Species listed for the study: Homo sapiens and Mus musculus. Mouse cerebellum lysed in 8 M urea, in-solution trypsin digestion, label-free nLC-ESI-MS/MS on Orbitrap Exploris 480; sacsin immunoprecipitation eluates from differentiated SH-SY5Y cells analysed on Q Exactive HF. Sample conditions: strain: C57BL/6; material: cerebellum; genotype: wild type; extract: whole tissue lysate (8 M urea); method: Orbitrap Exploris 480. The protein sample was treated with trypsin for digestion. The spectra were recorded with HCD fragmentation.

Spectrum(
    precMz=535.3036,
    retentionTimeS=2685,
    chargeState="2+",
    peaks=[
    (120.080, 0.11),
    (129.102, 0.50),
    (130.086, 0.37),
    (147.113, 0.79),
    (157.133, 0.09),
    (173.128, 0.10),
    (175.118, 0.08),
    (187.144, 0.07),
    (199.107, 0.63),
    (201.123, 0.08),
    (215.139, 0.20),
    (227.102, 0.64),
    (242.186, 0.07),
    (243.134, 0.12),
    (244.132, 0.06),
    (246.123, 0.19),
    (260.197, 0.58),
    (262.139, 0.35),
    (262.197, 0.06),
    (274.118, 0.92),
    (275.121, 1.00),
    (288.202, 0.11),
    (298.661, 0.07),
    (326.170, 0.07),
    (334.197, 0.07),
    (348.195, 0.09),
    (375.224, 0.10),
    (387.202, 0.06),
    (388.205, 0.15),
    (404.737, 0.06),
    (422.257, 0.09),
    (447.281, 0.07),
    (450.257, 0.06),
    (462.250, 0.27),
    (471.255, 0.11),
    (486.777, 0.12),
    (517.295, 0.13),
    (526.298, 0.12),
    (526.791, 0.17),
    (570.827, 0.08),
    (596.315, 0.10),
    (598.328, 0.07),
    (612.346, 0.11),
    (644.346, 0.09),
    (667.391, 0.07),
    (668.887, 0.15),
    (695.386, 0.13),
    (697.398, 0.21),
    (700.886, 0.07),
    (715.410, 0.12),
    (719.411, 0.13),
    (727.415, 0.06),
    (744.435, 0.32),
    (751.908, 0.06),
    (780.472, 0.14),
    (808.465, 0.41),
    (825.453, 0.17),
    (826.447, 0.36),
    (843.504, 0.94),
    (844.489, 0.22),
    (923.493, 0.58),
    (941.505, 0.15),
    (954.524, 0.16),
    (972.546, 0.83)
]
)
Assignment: PEVNRVLDK
How sure: 99%
Mods: none; Chemical formula: C46H80N14O15; Calculated monoisotopic mass: 1068.5928 Da; Error: -0.1 ppm; Explained intensity: 55%; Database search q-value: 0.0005; Observed mass: 1068.593 Da; Termini: one end was not made by the enzyme
Peak annotations:
* 129.102 = y1-18
* 130.086 = y1-17
* 147.113 = y1
* 199.107 = a2
* 227.102 = b2
* 262.139 = y2
* 298.661 = b5(2+)
* 326.170 = b3
* 348.195 = b6(2+)
* 375.224 = y3
* 404.737 = b7(2+)
* 422.257 = y7(2+)
* 462.250 = b8(2+)
* 486.777 = y8(2+)
* 526.298 = precursor-18(2+)
* 526.791 = precursor-17(2+)
* 596.315 = b5
* 667.391 = a6
* 695.386 = b6
* 727.415 = y6-17
* 744.435 = y6
* 780.472 = a7
* 808.465 = b7
* 843.504 = y7
* 923.493 = b8
* 972.546 = y8